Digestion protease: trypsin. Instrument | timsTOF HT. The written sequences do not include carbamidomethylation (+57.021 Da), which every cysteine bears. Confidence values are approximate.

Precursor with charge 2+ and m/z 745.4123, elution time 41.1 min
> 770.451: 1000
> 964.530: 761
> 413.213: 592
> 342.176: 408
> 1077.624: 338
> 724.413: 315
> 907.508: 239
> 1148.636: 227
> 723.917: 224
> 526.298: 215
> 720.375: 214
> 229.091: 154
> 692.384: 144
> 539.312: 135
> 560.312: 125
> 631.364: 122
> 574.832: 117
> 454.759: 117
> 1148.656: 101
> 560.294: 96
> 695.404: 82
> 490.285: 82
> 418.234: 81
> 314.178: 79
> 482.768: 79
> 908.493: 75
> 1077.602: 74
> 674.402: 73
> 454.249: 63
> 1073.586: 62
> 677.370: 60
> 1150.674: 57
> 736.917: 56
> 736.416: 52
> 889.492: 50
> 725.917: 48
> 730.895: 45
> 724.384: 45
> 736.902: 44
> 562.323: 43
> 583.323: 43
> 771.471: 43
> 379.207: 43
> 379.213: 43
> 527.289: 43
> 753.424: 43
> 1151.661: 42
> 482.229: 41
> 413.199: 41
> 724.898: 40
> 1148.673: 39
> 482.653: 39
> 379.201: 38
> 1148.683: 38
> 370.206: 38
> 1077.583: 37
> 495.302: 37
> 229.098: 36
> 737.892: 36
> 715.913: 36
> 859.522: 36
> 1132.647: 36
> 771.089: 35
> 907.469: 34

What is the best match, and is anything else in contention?
[Carbamyl]-GGAIAIGHPLAASGVR
Chance of being right: 90%

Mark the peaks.
mz,ion
770.451,y8
964.530,y10
413.213,b5
342.176,b4
1077.624,y11
907.508,y9
526.298,b6
720.375,b8
229.091,b3
692.384,a8
539.312,y11^2+
560.312,y6
631.364,y13^2+
574.832,y12^2+
1148.656,y12
695.404,y15^2+
418.234,y4
314.178,y3-17
482.768,y10^2+
736.917,p-18^2+ isotope
736.416,p-18^2+
889.492,y9-18
736.902,p-17^2+
583.323,b7
379.207,internal AIGH
753.424,y8-17

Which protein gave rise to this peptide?
3-ketoacyl-CoA thiolase (NEF87_001314, A0ABY6HRC0), residues 384 to 399.

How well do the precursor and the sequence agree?
Error -4.1 ppm vs. calculated m/z 745.4153.